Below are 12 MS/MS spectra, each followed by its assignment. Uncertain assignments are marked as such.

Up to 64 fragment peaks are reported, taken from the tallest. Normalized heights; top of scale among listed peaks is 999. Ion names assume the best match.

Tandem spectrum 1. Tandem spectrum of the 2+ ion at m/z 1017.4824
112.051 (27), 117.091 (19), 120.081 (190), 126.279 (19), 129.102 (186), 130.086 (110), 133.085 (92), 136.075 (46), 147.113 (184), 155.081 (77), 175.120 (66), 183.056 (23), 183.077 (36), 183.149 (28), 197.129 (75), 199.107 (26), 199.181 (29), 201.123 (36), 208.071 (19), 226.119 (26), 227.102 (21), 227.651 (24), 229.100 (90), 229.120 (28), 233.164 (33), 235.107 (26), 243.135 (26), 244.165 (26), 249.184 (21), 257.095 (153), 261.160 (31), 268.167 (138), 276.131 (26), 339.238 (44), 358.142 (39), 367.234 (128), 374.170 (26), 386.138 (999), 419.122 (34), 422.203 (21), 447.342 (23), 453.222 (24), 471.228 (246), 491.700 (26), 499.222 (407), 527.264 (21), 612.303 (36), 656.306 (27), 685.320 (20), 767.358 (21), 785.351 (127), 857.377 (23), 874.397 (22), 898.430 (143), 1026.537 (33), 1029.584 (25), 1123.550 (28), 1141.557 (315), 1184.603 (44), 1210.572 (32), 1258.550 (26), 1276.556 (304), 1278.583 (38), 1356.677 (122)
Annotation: none made
Hits: no confident match
Observed mass: 2032.950 Da

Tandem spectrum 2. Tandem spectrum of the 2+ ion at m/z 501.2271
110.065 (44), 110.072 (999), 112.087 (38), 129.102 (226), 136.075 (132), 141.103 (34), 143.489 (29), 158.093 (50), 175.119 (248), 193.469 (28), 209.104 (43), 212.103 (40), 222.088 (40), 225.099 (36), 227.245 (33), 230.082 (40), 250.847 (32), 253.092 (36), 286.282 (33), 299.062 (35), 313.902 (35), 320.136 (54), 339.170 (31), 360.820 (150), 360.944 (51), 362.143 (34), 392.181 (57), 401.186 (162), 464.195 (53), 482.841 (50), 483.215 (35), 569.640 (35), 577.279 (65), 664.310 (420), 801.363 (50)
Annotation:
- 175.119: y1
- 464.195: y3
- 577.279: y4
- 664.310: y5
- 801.363: y6
- 401.186: y6^2+
- 158.093: y1-NH3
- 392.181: y6-H2O^2+
- 320.136: b3-H2O
- 209.104: int AH
- 225.099: int HS
- 110.072: H immonium
- 112.087: R-NH3 immonium
Hits:
1) EAHSIC(+57.02)ER, probability 0.90
Modifications: carbamidomethylation on C6
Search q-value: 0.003
Observed mass: 1000.440 Da

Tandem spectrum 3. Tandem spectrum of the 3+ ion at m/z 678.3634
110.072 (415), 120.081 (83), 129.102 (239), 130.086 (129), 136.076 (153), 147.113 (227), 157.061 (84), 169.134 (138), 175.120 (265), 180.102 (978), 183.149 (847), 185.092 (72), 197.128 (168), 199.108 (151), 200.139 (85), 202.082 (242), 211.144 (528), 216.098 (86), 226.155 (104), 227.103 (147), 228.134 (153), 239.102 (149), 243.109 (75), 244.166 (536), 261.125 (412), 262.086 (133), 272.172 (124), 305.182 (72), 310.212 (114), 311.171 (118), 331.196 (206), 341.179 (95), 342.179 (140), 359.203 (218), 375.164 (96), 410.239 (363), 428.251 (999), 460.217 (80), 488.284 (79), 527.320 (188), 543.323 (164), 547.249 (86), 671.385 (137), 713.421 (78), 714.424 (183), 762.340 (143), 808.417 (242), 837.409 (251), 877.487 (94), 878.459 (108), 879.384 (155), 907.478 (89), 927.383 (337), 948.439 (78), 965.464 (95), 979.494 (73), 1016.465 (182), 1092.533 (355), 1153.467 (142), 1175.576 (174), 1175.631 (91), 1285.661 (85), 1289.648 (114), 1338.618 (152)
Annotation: none made
Hits: no peptide assigned
Observed mass: 2032.068 Da

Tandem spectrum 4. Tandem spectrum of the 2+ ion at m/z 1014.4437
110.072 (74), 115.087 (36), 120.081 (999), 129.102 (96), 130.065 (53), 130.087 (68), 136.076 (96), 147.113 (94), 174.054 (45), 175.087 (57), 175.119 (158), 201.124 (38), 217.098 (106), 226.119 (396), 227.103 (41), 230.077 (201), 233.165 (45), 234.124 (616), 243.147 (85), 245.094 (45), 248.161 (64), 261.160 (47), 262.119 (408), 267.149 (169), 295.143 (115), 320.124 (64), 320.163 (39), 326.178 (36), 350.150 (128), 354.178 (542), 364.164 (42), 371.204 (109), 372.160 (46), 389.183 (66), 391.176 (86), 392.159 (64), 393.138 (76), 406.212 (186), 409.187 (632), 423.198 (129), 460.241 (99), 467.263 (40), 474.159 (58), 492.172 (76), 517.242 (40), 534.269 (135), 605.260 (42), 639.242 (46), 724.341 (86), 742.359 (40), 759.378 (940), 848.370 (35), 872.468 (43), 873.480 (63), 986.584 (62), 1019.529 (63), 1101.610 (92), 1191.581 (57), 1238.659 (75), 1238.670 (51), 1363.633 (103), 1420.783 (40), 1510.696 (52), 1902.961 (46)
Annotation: none made
Hits: not identified
Observed mass: 2026.873 Da

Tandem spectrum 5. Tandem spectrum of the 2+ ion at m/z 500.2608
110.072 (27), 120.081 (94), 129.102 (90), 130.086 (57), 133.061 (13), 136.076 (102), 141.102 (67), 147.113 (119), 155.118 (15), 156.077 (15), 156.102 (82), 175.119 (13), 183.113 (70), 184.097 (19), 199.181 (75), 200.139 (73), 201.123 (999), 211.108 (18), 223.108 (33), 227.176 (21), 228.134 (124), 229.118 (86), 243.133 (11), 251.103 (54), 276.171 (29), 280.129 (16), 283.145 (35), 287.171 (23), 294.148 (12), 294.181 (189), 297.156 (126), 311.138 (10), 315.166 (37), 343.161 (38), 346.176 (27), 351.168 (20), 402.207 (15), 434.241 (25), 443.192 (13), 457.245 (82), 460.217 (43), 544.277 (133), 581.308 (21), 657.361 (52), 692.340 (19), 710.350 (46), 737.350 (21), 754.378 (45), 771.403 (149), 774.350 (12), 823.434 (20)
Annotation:
- 147.113: y1
- 294.181: y2
- 457.245: y3
- 544.277: y4
- 657.361: y5
- 771.403: y6
- 229.118: b2
- 343.161: b3
- 129.102: y1-H2O
- 130.086: y1-NH3
- 276.171: y2-H2O
- 754.378: y6-NH3
- 211.108: b2-H2O
- 201.123: a2
- 315.166: a3
- 200.139: int IN-CO
- 223.108: int SY-CO
- 228.134: int IN
- 251.103: int SY
- 283.145: int YF-CO
- 311.138: int YF
- 120.081: F immonium
- 136.076: Y immonium
Hits:
1) DINLSYFK, probability 0.95
Modifications: none
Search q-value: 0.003
Observed mass: 998.507 Da

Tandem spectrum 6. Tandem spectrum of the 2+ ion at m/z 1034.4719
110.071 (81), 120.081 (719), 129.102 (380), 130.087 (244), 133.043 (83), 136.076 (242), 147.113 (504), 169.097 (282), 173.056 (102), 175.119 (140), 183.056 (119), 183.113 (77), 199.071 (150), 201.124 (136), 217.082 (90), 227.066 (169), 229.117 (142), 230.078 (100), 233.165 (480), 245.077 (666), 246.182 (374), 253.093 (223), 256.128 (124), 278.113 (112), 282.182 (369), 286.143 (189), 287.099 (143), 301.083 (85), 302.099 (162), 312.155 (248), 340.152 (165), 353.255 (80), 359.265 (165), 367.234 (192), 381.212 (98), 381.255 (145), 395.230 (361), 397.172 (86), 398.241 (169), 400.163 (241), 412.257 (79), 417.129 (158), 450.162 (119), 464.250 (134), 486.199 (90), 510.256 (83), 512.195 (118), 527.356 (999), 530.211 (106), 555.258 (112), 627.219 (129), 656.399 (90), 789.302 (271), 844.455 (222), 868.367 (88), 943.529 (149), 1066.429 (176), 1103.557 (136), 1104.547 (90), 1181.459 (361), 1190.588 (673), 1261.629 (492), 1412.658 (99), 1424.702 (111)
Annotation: none made
Hits: none found
Observed mass: 2066.929 Da

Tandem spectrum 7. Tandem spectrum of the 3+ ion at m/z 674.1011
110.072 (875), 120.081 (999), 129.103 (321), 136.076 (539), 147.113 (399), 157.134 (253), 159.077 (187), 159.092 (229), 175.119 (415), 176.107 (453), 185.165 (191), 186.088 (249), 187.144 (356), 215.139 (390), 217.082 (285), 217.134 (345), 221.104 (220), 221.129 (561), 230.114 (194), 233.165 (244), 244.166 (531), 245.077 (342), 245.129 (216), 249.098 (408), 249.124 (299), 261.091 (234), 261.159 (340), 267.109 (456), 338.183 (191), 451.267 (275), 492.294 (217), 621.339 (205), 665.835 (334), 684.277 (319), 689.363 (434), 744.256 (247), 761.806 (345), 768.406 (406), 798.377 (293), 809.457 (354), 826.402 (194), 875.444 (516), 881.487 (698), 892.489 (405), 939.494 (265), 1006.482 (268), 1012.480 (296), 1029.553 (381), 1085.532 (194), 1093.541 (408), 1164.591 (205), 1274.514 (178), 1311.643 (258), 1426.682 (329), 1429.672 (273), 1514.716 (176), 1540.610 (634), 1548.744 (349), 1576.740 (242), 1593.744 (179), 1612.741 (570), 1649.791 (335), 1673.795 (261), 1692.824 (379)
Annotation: none made
Hits: unknown
Observed mass: 2019.281 Da

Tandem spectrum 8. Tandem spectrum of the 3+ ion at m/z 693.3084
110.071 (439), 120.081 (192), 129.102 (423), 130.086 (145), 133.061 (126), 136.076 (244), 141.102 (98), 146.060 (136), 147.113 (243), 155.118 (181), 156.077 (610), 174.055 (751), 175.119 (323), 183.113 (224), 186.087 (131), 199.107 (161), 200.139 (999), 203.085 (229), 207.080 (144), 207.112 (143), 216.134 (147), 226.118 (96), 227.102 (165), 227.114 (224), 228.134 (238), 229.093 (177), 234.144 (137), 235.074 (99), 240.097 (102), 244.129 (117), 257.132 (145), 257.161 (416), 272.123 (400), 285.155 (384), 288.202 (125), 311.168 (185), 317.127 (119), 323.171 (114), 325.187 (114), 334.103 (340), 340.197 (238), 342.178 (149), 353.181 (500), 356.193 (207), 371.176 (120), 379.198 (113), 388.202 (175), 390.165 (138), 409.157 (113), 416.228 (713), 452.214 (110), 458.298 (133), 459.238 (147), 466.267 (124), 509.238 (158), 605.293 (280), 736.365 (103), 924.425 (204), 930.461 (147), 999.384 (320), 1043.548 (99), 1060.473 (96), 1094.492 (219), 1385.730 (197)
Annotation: none made
Hits: unidentified
Observed mass: 2076.903 Da

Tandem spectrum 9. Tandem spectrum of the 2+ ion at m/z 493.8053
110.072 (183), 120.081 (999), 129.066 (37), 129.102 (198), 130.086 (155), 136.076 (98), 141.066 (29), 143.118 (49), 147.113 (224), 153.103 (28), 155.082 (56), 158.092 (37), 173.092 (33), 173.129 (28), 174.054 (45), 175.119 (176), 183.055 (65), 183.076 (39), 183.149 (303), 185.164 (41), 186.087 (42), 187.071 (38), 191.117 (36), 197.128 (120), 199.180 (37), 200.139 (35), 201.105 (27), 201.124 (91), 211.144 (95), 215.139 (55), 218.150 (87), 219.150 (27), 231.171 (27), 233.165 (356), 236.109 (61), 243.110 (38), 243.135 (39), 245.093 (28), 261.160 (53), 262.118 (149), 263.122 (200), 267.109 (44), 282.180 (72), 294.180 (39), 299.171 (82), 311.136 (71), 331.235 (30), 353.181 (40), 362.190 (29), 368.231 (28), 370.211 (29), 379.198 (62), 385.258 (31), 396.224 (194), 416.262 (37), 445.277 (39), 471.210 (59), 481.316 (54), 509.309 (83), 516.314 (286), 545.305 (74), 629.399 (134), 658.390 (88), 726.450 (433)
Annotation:
- 147.113: y1
- 218.150: y2
- 331.235: y3
- 445.277: y4
- 516.314: y5
- 629.399: y6
- 726.450: y7
- 261.160: b2
- 129.102: y1-H2O
- 130.086: y1-NH3
- 200.139: y2-H2O
- 201.124: y2-NH3
- 233.165: a2
- 158.092: int AN-CO
- 183.149: int LP-CO
- 186.087: int AN
- 211.144: int LP
- 282.180: int PIA
- 299.171: int IAN
- 370.211: int ANIA
- 396.224: int PIAN
- 509.309: int PIANI
- 120.081: F immonium
Hits:
1) FLPIANIAK, probability 0.99
Modifications: none
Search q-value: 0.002
Observed mass: 985.596 Da

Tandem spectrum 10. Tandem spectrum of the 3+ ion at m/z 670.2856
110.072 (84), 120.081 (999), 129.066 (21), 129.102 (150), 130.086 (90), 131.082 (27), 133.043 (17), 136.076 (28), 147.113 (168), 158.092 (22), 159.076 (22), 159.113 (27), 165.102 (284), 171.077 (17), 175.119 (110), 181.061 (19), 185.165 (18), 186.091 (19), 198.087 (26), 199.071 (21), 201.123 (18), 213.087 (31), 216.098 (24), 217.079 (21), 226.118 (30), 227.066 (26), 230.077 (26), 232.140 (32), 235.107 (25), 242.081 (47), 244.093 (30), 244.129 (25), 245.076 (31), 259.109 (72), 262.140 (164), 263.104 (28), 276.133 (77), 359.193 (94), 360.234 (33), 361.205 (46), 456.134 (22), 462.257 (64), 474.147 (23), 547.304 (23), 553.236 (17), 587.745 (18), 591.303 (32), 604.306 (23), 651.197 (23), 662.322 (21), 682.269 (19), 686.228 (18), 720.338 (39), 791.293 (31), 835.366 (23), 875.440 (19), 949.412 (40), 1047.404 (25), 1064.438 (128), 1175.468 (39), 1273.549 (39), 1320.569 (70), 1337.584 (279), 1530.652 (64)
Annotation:
- 147.113: y1
- 262.140: y2
- 361.205: y3
- 359.193: y7^2+
- 245.076: b2
- 129.102: y1-H2O
- 130.086: y1-NH3
- 244.129: y2-H2O
- 227.066: b2-H2O
- 217.079: a2
Hits:
1) EDEDESRMNDAAGLDVDK, probability 0.90
Modifications: none
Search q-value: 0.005
Observed mass: 2007.835 Da

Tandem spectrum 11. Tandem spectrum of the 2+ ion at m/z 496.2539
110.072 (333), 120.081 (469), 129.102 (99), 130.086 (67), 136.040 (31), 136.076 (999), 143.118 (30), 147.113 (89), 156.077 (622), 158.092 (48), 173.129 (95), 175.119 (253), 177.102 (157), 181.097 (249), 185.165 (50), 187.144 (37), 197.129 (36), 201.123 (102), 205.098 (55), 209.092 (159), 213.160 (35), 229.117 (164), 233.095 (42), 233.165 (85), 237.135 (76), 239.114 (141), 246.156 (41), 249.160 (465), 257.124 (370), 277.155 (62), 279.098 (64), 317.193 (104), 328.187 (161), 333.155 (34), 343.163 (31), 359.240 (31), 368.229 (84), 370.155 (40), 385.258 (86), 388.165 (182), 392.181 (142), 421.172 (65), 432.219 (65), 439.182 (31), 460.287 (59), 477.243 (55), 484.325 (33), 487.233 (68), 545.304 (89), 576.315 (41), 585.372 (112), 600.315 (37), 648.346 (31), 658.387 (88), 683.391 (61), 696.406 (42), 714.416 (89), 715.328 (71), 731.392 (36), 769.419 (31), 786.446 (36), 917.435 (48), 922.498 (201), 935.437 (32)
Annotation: none made
Hits: no peptide assigned
Observed mass: 990.493 Da

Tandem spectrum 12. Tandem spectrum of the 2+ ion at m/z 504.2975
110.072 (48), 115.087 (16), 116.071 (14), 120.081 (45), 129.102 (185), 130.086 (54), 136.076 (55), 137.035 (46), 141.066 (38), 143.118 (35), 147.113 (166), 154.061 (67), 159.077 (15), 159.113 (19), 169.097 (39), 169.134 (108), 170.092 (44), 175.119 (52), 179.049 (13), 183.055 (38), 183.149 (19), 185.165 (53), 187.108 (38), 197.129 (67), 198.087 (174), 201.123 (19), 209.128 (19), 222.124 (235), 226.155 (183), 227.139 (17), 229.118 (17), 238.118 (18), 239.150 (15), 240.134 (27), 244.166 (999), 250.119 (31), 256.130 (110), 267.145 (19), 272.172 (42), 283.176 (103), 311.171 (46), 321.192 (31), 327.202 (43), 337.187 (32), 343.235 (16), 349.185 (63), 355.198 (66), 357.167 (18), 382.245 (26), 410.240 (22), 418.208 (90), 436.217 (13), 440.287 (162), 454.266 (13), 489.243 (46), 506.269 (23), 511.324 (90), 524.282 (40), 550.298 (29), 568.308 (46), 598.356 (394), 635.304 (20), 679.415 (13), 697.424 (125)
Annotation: none made
Hits: none found
Observed mass: 1006.580 Da

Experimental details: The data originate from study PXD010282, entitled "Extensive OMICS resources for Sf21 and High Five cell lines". Species in the dataset: Spodoptera frugiperda and Trichoplusia ni. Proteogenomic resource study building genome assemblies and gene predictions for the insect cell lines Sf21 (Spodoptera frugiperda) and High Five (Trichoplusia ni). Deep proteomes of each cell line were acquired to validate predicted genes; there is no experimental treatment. Protein digestion was performed with trypsin. Where isotope peaks gave a fragment's charge, it was converted to its singly charged m/z.